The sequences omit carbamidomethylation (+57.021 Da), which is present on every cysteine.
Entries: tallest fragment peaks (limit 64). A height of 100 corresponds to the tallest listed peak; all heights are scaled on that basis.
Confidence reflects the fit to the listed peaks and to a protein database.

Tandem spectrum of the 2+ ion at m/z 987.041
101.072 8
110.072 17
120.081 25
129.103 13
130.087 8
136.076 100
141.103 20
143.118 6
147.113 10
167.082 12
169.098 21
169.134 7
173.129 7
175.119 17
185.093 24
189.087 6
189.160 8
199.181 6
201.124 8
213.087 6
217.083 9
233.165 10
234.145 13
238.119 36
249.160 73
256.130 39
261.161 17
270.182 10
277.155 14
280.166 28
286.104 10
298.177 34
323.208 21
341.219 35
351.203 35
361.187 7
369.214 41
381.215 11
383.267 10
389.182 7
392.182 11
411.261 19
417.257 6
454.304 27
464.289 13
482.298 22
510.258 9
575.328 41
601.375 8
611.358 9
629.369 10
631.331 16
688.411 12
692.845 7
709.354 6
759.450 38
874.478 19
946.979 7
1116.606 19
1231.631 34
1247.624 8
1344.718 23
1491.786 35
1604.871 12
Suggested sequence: APSIIFIDELDAIGTK[GG]R
Reliability: 0.99
PTMs: a diglycine remnant of ubiquitin on K16 | Molecular formula: C88H145N23O28 | Monoisotopic mass: 1972.0629 Da | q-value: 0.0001 | Source protein: 26S proteasome regulatory subunit 6A (PSMC3, P17980) | Protein positions: 279-295 | Protein's organism: Homo sapiens | Measured neutral mass: 1972.067 Da | Order taken from the database: A1-P2, E9-L10, G14-T15
Fragment matches: 175.12 [y1]; 417.26 [y2]; 575.33 [y4]; 688.41 [y5]; 759.45 [y6]; 874.48 [y7]; 1116.61 [y9]; 1231.63 [y10]; 1344.72 [y11]; 1491.79 [y12]; 1604.87 [y13]; 169.10 [b2]; 256.13 [b3]; 369.21 [b4]; 482.30 [b5]; 629.37 [b6]; 238.12 [b3-H2O]; 351.20 [b4-H2O]; 464.29 [b5-H2O]; 611.36 [b6-H2O]; 141.10 [a2]; 341.22 [a4]; 454.30 [a5]; 601.38 [a6]; 167.08 [internal PS-H2O]; 173.13 [internal SI-CO]; 185.09 [internal PS]; 201.12 [internal SI]; 233.17 [internal IF-CO]; 261.16 [internal IF]; 280.17 [internal PSI-H2O]; 298.18 [internal PSI]; 411.26 [internal PSII]; 120.08 [immonium F]

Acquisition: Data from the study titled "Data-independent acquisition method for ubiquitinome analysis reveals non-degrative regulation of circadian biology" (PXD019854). Sample: Homo sapiens. Experimental condition: strain: U2OS; material: cells; treatment: MG132 (proteasome inhibitor); dose: 10 µM; time: 4 h; medium: DMEM with 10% fetal bovine serum; extract: diGly (K-ε-GG) antibody enrichment; fraction: pool P1. The proteins underwent trypsin digestion. Data were collected with HCD fragmentation on Q Exactive.